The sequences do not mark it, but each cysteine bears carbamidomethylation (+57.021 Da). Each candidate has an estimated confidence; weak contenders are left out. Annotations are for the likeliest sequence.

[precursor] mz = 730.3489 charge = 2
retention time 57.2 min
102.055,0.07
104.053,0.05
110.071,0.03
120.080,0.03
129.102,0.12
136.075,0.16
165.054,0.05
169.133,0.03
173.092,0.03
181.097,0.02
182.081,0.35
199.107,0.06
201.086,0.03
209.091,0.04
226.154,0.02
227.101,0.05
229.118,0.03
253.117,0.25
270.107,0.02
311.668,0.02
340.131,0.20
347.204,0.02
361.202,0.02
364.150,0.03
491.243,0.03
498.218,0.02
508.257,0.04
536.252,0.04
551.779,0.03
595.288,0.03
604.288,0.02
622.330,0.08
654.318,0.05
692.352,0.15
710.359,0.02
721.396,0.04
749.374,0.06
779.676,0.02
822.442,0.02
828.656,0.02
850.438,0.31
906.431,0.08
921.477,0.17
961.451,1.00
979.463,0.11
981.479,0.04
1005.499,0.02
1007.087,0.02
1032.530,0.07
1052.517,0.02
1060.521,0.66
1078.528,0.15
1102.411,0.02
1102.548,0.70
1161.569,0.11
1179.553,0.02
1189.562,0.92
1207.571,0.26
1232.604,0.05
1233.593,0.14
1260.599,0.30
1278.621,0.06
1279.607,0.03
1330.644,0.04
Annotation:
182.08 → y1 +Y
253.12 → y2 +A
906.43 → y8
1005.50 → y9 +V
1102.55 → y10 +P
551.78 → y10^2+
1233.59 → y11 +M
1330.64 → y12 +P
227.10 → b2 +EP
710.36 → b6
979.46 → b9 +GPD
1078.53 → b10 +V
1207.57 → b11 +E
604.29 → b11^2+
1278.62 → b12 +A
364.15 → y3-18
209.09 → b2-18
340.13 → b3-18
536.25 → b5-18
692.35 → b6-18
749.37 → b7-18
961.45 → b9-18
1060.52 → b10-18
1189.56 → b11-18
595.29 → b11-18^2+
1260.60 → b12-18
102.06 → a1
199.11 → a2
173.09 → int EA-28
201.09 → int EA
229.12 → int VE
270.11 → int GPD
622.33 → int PVRGPD
104.05 → immonium M
136.08 → immonium Y
Peptide call: EPMPVRGPDVEAY, firm, 99%
Elemental formula: C64H98N16O21S; Explained intensity: 81%; Bonds covered: 10 of 12; Order taken from the database: G7-D9

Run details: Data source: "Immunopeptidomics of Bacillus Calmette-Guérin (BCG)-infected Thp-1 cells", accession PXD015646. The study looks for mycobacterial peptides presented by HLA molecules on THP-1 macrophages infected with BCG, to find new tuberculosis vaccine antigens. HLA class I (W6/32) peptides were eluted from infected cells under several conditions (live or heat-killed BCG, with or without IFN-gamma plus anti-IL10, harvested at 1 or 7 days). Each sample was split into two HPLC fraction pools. Experimental condition: organism: Homo sapiens infected with Mycobacterium bovis BCG; strain: THP-1; material: macrophage-like cells (PMA-differentiated); treatment: infection with BCG-GFP; extract: HLA class I-bound peptides (W6/32 immunoprecipitation); fraction: pooled even HPLC fractions. No digest: the peptides were measured without adding a protease. Spectra were acquired on Orbitrap Fusion Lumos.